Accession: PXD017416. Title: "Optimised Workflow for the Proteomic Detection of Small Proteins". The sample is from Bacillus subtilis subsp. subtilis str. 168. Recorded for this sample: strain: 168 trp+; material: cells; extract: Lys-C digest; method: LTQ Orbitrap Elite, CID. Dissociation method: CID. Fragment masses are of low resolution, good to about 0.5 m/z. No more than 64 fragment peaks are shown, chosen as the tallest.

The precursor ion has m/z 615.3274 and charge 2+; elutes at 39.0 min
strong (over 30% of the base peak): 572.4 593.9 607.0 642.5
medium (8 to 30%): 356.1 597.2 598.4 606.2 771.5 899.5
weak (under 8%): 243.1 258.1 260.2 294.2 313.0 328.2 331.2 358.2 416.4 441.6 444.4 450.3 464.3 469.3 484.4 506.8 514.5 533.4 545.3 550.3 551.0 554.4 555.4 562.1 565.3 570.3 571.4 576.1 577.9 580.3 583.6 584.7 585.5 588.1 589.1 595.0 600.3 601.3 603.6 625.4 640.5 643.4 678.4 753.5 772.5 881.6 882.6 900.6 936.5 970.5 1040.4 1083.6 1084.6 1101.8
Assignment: (+43.01)-SSIQEPERLK [strong]
Backbone bonds with an ion: 8 of 9
Protein match: Oxaloacetate tautomerase YisK (yisK, O06724)
Position in protein: 212-221
Organism: Bacillus subtilis
Measured neutral mass: 1228.640 Da
Residues whose order the peaks leave open: S1-S2
Peak annotations:
260.2	y(2)
331.2	b(3)
416.4	y(3)
450.3	y(7)(2+)
506.8	y(8)(2+)
545.3	y(4)
570.3	b(5)-H2O
571.4	b(5)-NH3
606.2	p-H2O(2+)
625.4	y(5)-NH3
642.5	y(5)
643.4	y(5) isotope
753.5	y(6)-H2O
771.5	y(6)
772.5	y(6) isotope
881.6	y(7)-H2O
899.5	y(7)
900.6	y(7) isotope
970.5	b(8)
1083.6	b(9)
1084.6	b(9) isotope